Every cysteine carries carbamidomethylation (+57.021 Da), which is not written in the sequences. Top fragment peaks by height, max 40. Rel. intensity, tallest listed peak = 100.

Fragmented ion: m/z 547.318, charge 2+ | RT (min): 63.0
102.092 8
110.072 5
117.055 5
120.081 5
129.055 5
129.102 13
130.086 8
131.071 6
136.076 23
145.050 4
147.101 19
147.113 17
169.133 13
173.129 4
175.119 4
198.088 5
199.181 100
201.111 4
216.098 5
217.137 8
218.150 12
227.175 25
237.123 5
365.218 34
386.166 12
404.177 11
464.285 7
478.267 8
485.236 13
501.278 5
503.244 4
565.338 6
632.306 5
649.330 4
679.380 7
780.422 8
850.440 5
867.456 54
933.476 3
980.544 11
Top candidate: ILSTNTVFAK, probability 99%
Chemical formula: C50H84N12O15 | Backbone bonds with an ion: 9 of 9 | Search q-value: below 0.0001 | Protein's organism: Chlamydomonas reinhardtii | Observed mass: 1092.621 Da | Order taken from the database: none
Peak assignments:
m/z 120.081: F immonium
m/z 129.102: y1-H2O
m/z 130.086: y1-NH3
m/z 147.113: y1
m/z 198.088: internal TN-H2O
m/z 199.181: a2
m/z 216.098: internal TN
m/z 218.150: y2
m/z 227.175: b2
m/z 365.218: y3
m/z 404.177: internal STNT
m/z 464.285: y4
m/z 565.338: y5
m/z 679.380: y6
m/z 780.422: y7
m/z 850.440: y8-NH3
m/z 867.456: y8
m/z 980.544: y9

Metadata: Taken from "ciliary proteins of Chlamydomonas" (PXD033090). Source species: Chlamydomonas reinhardtii. Sample conditions: strain: 21gr (CC-1690, mt+); genotype: wild type; material: cilia. Enzymatic digestion was performed using trypsin. Instrument and fragmentation method: Q Exactive HF, HCD.